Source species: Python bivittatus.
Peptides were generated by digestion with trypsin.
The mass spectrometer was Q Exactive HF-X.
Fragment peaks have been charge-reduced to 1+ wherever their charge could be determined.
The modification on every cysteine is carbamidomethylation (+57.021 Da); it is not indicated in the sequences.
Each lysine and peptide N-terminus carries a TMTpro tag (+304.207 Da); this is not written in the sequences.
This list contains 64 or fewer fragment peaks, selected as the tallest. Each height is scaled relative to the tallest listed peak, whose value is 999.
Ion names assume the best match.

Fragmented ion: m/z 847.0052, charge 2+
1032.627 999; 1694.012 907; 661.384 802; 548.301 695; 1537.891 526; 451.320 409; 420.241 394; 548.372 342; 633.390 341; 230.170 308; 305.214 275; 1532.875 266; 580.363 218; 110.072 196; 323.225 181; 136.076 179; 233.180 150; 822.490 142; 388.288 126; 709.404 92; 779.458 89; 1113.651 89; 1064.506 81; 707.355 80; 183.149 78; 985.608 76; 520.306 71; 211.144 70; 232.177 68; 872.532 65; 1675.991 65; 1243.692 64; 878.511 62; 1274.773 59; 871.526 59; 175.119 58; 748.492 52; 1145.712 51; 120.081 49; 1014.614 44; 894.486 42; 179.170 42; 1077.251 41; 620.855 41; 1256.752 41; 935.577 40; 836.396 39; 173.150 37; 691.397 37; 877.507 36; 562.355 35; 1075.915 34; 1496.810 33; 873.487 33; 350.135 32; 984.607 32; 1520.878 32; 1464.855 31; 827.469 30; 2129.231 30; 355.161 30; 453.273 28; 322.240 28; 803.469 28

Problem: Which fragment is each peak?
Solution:
451.320: y_1+ +K
580.363: y_2+ +E
709.404: y_3+ +E
822.490: y_4+ +L
935.577: y_5+ +L
1032.627: y_6+ +P
1145.712: y_7+ +I
420.241: b_1+ +D
548.301: b_2+ +Q
661.384: b_3+ +I
871.526: b_5+ +PL
984.607: b_6+ +L
1113.651: b_7+ +E
562.355: y_2-H2O+
691.397: y_3-H2O+
1014.614: y_6-H2O+
1256.752: y_8-NH3+
520.306: a_2+
633.390: a_3+
183.149: internal IP-CO
211.144: internal IP
453.273: internal PLLE
305.214: whole tag
872.532: b_5+ 13C

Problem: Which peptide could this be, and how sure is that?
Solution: DQIPLLEEK
Est. probability: 0.99